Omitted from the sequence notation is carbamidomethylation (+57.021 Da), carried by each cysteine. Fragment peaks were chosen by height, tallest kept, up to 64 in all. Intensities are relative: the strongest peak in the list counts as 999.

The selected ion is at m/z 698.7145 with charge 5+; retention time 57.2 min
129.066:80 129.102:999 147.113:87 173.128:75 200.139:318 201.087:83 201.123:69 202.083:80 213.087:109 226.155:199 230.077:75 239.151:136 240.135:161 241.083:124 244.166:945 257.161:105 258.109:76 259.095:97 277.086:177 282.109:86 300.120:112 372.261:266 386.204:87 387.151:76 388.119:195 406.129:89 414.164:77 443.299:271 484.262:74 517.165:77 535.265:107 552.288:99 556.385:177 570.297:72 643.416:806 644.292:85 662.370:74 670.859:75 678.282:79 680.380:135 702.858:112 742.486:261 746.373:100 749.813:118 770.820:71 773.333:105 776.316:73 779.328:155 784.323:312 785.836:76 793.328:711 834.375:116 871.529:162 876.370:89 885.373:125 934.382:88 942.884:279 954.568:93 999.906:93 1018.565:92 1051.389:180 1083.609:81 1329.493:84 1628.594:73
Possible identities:
1) KQEEEEM(diox)DFRSGSPSDNSGAEEM(ox)EVSLAKPK | strong, 85%
Molecular formula: C141H225N39O60S2
Calculated monoisotopic mass: 3488.5195 Da
Mass error: +4.7 ppm
Share of listed intensity explained: 85%
Bond coverage: 20 of 30
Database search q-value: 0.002
Organism: Homo sapiens
Residues the ladder does not order: K1-Q2, M7-D8, F9-G12, P14-S15, G19-E22
Peak labels:
129.066 80 GA internal
129.102 999 y1-18
147.113 87 y1
173.128 75 SL-28 internal
200.139 318 AK internal
201.087 83 AE internal
201.123 69 SL internal
202.083 80 NS internal
213.087 109 unassigned
226.155 199 y2-18
230.077 75 DN internal
239.151 136 b2-18
240.135 161 b2-17
241.083 124 EE-18 internal
244.166 945 y2
257.161 105 b2
258.109 76 QE internal
259.095 97 EE internal
277.086 177 EM(ox) internal
282.109 86 PSD-18 internal
300.120 112 PSD internal
372.261 266 y3
386.204 87 b3
387.151 76 QEE internal
388.119 195 EEM(ox)-18 internal
406.129 89 EEM(ox) internal
414.164 77 PSDN internal
443.299 271 y4
484.262 74 unassigned
517.165 77 unassigned
535.265 107 unassigned
552.288 99 unassigned
556.385 177 y5
570.297 72 unassigned
643.416 806 y6
644.292 85 b5
662.370 74 unassigned
670.859 75 y13-64^2
678.282 79 unassigned
680.380 135 unassigned
702.858 112 y13^2
742.486 261 y7
746.373 100 y14^2
749.813 118 b12^2
770.820 71 unassigned
773.333 105 b6
776.316 73 unassigned
779.328 155 unassigned
784.323 312 b13-18^2
785.836 76 unassigned
793.328 711 b13^2
834.375 116 unassigned
871.529 162 y8
876.370 89 b15-18^2
885.373 125 b15^2
934.382 88 unassigned
942.884 279 b16^2
954.568 93 y9-64
999.906 93 b17^2
1018.565 92 y9
1051.389 180 b8
1083.609 81 y10-64
1329.493 84 unassigned
1628.594 73 unassigned

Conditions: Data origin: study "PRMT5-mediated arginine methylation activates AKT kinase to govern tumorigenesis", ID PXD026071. The biological material was derived from Homo sapiens. Sample conditions: strain: HEK293T; material: cells; genotype: HA-AKT1 overexpression; time: 48 h post transfection; extract: HA immunoprecipitation, AKT1 gel band. The proteins had been digested by trypsin. The mass spectrometer used was Orbitrap Fusion Lumos, with HCD as the fragmentation method.